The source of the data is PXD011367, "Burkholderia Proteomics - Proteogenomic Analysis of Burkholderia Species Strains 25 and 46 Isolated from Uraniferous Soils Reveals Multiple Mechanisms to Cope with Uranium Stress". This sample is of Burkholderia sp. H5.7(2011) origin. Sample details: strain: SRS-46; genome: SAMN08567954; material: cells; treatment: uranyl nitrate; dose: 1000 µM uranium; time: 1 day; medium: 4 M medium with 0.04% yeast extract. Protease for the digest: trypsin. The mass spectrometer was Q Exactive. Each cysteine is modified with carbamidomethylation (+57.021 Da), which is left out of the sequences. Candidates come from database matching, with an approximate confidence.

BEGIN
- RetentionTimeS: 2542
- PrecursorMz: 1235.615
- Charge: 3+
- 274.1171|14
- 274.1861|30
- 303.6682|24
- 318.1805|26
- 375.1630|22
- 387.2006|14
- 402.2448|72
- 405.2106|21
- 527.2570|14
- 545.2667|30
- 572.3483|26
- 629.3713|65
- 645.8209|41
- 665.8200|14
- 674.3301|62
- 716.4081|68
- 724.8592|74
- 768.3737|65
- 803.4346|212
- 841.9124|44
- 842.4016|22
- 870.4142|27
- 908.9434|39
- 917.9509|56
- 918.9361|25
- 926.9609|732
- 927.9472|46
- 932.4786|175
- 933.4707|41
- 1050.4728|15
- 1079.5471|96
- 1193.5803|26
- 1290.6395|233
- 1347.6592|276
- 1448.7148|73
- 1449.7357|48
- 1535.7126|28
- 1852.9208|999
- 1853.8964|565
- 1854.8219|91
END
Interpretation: none found
Precursor neutral mass: 3703.823 Da